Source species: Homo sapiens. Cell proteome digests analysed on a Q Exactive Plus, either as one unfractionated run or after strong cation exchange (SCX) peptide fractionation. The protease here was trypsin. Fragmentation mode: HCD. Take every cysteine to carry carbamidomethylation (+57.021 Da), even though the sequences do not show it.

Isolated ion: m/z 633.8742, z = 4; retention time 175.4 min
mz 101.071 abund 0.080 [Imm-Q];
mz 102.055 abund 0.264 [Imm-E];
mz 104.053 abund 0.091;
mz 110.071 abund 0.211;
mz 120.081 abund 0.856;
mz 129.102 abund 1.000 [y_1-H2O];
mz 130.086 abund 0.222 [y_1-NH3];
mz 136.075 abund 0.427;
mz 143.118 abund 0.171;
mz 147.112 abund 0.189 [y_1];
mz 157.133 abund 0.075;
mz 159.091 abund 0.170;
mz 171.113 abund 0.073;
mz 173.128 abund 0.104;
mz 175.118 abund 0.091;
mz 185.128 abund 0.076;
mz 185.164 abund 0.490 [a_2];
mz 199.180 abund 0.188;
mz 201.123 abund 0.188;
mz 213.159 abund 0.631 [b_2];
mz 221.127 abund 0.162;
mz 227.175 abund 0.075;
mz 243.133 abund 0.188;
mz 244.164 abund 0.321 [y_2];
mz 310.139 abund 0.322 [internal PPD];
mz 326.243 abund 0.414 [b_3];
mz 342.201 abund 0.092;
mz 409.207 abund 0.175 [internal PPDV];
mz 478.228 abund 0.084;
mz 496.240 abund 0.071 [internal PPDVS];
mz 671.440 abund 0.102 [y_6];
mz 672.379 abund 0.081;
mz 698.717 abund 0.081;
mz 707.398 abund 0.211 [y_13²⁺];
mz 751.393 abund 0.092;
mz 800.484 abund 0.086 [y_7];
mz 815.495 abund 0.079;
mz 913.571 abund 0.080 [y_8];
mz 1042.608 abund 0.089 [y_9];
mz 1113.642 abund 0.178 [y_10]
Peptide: VLLLPPDVSALATQAEIESIVKPK with an M+1 precursor
Posterior probability: 0.90
Theoretical neutral mass: 2530.4622 Da; Bonds covered: 10 of 23; Taxon: Homo sapiens; Measured neutral mass: 2531.468 Da (M+1 peak)